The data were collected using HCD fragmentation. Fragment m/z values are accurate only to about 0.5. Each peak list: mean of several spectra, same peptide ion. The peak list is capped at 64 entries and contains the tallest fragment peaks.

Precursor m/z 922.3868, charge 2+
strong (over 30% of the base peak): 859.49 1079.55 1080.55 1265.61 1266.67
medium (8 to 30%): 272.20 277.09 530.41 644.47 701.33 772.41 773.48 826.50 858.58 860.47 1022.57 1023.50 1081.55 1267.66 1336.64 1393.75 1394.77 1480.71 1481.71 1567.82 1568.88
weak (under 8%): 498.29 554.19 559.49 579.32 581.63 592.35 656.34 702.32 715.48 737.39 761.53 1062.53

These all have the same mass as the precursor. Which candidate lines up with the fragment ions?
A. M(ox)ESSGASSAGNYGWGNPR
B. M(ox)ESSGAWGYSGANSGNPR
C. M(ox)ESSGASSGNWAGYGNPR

B
The b and y ions that match come to 8 for A, 15 for B and 8 for C.

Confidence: near certain, 99%
Assigned peaks:
y2	272.20
b2	277.09
y5	530.41
b6	579.32
y6	644.47
y7	715.48
a7	737.39
y8	772.41
y8 13C	773.48
y9	859.49
y9 13C	860.47
y10	1022.57
y10 13C	1023.50
y11-17	1062.53
y11	1079.55
y11 13C	1080.55
y12	1265.61
y12 13C	1266.67
y13	1336.64
y14	1393.75
y14 13C	1394.77
y15	1480.71
y15 13C	1481.71
y16	1567.82
y16 13C	1568.88